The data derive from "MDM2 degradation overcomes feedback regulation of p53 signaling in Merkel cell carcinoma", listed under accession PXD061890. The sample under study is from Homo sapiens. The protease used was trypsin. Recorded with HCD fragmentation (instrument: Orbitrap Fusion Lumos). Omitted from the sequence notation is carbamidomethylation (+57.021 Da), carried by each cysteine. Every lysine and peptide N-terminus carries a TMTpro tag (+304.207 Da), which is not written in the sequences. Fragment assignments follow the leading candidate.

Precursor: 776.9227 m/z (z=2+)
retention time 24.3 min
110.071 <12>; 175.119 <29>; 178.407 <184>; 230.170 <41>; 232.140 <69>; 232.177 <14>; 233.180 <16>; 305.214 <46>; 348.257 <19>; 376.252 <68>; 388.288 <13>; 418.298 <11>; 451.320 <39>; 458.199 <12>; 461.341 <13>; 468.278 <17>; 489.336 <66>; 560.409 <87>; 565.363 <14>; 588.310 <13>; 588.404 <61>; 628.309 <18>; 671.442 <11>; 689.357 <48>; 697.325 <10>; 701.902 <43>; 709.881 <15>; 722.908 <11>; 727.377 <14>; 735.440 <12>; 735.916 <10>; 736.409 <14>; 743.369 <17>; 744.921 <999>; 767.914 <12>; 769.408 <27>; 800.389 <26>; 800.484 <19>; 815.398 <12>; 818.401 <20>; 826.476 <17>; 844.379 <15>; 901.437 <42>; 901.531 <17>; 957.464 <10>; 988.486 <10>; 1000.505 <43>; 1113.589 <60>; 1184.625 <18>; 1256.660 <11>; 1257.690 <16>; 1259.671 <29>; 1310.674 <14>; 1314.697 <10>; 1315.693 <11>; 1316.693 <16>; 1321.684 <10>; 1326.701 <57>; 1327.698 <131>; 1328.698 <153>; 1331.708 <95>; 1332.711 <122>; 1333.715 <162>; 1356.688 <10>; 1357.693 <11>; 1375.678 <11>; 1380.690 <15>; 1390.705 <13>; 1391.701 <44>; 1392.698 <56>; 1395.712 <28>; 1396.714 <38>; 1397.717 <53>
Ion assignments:
- 744.921: prec-CH4SO^2
- 560.409: a_3
- 232.140: y_2
- 376.252: b_1
- 489.336: b_2
- 588.404: b_3
- 1113.589: y_10-CH4SO
- 689.357: y_6
- 305.214: whole tag
- 1000.505: y_9-CH4SO
- 901.437: y_8-CH4SO
- 175.119: y_1
- 800.389: y_7-H2O
- 818.401: y_7
- 800.484: b_5-CH4SO
- 348.257: a_1
- 901.531: b_6-CH4SO
- 461.341: a_2
- 588.310: y_5
- 767.914: prec-H2O^2
- 458.199: y_4-NH3
- 735.440: b_4
- 671.442: b_4-CH4SO
Likeliest peptide: ALVM[+15.9949]ETLNEGR (near certain)
Molecular formula: C59[13C]7H114N16[15N]2O22S | Calculated monoisotopic mass: 1551.8251 Da | Explained intensity: 51% | From protein: RUS family member 1 (RUSF1, Q96GQ5) | Location: 281-291